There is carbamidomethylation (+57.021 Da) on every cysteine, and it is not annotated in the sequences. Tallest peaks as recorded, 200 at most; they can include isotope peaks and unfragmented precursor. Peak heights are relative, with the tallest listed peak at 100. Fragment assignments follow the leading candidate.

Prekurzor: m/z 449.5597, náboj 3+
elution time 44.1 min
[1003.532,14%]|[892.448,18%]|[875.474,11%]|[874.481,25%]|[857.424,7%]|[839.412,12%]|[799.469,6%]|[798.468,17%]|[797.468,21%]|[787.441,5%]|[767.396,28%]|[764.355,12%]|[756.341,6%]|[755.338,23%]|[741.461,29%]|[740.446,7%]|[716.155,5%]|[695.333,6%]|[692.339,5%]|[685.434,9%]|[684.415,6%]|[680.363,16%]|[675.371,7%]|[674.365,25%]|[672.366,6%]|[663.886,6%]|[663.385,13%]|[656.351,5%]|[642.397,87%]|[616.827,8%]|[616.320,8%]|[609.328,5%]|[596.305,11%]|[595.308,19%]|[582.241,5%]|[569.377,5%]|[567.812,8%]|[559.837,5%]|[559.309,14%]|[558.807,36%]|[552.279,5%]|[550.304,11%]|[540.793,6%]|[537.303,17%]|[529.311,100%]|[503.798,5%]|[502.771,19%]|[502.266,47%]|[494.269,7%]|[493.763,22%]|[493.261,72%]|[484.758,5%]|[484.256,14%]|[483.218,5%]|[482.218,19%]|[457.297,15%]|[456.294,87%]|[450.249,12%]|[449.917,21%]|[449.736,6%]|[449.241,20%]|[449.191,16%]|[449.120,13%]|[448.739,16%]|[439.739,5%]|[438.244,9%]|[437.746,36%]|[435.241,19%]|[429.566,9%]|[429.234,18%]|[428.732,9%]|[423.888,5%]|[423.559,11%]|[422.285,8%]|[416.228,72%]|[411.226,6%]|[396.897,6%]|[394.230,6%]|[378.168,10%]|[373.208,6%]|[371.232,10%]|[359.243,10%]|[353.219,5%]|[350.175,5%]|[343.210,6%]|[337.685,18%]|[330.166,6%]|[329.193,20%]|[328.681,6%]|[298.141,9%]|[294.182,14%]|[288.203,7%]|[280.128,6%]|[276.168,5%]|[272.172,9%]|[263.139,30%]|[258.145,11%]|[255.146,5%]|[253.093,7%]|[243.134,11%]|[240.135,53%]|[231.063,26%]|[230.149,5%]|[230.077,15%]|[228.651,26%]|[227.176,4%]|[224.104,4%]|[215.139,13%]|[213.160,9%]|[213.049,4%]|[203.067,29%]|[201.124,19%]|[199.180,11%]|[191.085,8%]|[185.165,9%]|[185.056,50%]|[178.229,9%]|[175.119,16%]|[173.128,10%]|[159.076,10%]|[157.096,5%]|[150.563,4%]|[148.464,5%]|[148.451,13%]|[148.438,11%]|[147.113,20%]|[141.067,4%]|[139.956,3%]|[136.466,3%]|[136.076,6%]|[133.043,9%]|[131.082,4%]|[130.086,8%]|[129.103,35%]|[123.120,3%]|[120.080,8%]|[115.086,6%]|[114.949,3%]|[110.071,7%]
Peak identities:
- Imm-H, 110.071
- Imm-F, 120.080
- y(1)-H2O, 129.103
- y(1)-NH3, 130.086
- y(1), 147.113
- a(2), 203.067
- b(2)-H2O, 213.049
- b(2), 231.063
- y(2), 294.182
- y(5)-H2O 2+, 328.681
- internal IES, 330.166
- y(5) 2+, 337.685
- y(6) 2+, 394.230
- y(3), 422.285
- y(7)-H2O 2+, 428.732
- y(7)-NH3 2+, 429.234
- y(7) 2+, 437.746
- y(7) 2+ 13C, 438.244
- y(8)-H2O 2+, 493.261
- y(8)-H2O 2+ 13C, 493.763
- y(8) 2+, 502.266
- y(8) 2+ 13C, 502.771
- y(4), 537.303
- y(9)-NH3 2+, 550.304
- y(9) 2+, 558.807
- y(9) 2+ 13C, 559.309
- y(10) 2+, 616.320
- y(10) 2+ 13C, 616.827
- y(5)-H2O, 656.351
- y(5), 674.365
- y(5) 13C, 675.371
- y(6), 787.441
- y(7), 874.481
- y(8), 1003.532
Proposed peptides:
* DDIESLHDKFK | 99%
Modified residues: none; Elemental formula: C59H91N15O21; Calculated monoisotopic mass: 1345.6514 Da; Mass error: +4.4 ppm; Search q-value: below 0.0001; Measured neutral mass: 1345.657 Da
Likely also present: GTVLLSGPR [z=2] - b(2) 159.076, y(1) 175.119, b(3) 258.145, y(2) 272.172, y(3) 329.193, b(4) 371.232, y(4) 416.228, y(5) 529.311, y(6) 642.397, y(7) 741.461

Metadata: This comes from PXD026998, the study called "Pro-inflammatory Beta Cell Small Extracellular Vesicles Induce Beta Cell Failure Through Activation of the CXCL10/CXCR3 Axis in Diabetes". organism=Mus musculus. The sample: strain: MIN6; material: small extracellular vesicles from beta cells. Proteolysis: trypsin. The fragmentation method was HCD, and the measurements were made on Orbitrap Fusion Lumos.